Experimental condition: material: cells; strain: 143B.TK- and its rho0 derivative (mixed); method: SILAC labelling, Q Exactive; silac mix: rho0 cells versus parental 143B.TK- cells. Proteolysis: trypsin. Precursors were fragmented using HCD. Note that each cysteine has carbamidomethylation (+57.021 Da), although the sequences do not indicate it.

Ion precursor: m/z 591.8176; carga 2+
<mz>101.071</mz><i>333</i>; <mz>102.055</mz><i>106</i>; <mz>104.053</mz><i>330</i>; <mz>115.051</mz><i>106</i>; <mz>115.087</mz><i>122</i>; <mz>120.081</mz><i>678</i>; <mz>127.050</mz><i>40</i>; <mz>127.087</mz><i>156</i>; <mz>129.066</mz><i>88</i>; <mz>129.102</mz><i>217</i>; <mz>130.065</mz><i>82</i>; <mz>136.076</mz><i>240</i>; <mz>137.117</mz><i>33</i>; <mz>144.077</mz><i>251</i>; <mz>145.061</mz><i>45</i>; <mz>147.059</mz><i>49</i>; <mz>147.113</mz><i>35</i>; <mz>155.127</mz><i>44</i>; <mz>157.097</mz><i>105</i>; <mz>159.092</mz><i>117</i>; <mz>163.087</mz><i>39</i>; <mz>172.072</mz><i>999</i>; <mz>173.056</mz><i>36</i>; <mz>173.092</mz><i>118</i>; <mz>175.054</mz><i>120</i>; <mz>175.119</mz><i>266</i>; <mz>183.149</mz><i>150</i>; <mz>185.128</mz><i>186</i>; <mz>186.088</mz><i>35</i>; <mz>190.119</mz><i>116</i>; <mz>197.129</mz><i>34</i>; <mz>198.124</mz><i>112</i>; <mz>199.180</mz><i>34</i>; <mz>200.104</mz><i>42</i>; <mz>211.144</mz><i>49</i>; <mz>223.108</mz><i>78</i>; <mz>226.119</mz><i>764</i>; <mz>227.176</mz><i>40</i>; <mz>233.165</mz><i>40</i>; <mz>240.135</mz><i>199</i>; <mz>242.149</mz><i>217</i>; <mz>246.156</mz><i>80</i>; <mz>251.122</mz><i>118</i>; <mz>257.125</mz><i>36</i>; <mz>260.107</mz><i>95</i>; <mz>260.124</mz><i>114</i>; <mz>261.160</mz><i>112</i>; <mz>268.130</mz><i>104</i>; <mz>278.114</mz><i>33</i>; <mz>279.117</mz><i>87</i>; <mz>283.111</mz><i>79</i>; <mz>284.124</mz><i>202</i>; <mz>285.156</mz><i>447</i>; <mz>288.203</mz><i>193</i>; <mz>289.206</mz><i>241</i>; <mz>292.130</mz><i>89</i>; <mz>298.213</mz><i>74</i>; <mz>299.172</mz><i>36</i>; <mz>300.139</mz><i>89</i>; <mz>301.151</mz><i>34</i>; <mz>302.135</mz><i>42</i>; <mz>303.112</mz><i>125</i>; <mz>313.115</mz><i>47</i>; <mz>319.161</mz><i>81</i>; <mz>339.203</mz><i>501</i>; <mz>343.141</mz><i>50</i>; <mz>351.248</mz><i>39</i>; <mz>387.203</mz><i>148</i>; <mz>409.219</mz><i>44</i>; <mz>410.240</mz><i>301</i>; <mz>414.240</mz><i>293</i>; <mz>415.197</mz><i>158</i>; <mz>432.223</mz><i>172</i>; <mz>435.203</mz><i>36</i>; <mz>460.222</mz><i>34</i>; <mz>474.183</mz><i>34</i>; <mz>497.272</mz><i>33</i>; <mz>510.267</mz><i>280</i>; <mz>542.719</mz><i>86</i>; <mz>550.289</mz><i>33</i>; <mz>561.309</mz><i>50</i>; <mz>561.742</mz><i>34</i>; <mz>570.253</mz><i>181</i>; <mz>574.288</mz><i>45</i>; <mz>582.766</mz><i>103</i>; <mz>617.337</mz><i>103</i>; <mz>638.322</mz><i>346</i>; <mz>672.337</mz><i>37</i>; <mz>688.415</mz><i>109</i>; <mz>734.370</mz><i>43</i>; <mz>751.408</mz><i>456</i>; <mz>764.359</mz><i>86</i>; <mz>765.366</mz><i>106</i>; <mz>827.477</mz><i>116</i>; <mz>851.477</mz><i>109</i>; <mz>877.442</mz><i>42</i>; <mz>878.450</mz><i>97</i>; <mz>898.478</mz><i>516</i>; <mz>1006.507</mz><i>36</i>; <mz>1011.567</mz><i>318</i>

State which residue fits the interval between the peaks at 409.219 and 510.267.
Observed 101.048, residue mass 101.048, matched to threonine (T).

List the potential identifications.
(+43.01)-QLFLQTYAR
Confidence in the match: 99%

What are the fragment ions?
175.12 = y_1, 246.16 = y_2, 409.22 = y_3, 510.27 = y_4, 638.32 = y_5, 751.41 = y_6, 898.48 = y_7, 1011.57 = y_8, 172.07 = b_1, 285.16 = b_2, 432.22 = b_3, 268.13 = b_2-NH3, 415.20 = b_3-NH3, 144.08 = a_1, 101.07 = imm(Q), 120.08 = imm(F), 136.08 = imm(Y)

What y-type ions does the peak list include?
y1, y2, y3, y4, y5, y6, y7 and y8.